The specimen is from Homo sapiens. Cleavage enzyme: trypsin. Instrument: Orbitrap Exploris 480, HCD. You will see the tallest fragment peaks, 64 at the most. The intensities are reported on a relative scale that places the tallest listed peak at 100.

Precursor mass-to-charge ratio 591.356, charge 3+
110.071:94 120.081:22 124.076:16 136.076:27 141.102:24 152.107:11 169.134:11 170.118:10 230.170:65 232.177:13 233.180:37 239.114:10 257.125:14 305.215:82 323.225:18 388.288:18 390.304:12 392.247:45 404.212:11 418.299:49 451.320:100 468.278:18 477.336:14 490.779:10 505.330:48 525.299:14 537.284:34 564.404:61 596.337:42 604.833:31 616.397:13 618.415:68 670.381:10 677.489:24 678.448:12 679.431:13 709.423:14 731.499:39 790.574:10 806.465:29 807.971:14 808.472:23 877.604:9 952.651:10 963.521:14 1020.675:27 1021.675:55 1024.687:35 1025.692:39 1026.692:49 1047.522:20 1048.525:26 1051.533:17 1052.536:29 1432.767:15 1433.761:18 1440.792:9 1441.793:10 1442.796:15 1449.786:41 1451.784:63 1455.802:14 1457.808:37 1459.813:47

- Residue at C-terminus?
  Lysine, written K.

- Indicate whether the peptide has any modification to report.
  The answer is yes: a TMTpro tag on the N-terminus and a TMTpro tag on K10.

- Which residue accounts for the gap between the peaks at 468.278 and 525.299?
  Difference 57.021, in line with glycine (G) (residue mass 57.021).

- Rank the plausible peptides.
  - (+304.21)-YGAIRDIDLK(+304.21) | 0.99

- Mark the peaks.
  immonium Y 136.076
cleaved tag 305.215
y1 451.320
b1 468.278
b6++ 490.779
b2 525.299
y2 564.404
b3 596.337
b8++ 604.833
y3 679.431
b4 709.423
b6-NH3 963.521

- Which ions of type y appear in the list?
  y1, y2 and y3.